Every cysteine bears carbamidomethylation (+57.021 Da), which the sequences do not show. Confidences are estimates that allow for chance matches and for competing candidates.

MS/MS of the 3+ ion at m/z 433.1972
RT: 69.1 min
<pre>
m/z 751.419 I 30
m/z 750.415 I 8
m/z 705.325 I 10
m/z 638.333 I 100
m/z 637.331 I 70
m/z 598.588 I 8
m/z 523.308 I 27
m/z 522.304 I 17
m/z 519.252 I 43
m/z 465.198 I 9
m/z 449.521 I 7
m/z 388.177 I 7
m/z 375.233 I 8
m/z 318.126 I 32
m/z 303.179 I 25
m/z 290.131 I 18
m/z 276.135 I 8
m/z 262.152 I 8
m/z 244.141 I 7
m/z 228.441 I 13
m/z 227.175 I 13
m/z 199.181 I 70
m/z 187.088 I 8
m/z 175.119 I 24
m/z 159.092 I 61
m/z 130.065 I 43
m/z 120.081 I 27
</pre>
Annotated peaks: [(175.119, "y1 +R"), (303.179, "y2 +Q"), (519.252, "y4 +SE"), (705.325, "y5 +W"), (318.126, "b2 +MW"), (465.198, "b3 +F"), (290.131, "a2"), (120.081, "imm. F"), (159.092, "imm. W")]
Ranking:
1. MWFQWSEQR - confident
Matched intensity: 36%; Bond coverage: 6 of 8; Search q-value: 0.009; Measured neutral mass: 1296.570 Da; Order not fixed by the main ion series: M1-W2, S6-E7
Probable second peptide in the scan: LLDFLSR, 2+, precursor 432.25. Ions: b2 227.175, y2 262.152, y3 375.233, y4 522.304, y5 637.331, y6 750.415

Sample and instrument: The sample originates from Rattus norvegicus. Conditions of this sample: material: decellularized polycaprolactone fiber reinforced biotube. The digestion used trypsin. Data were collected with HCD fragmentation on Orbitrap Fusion.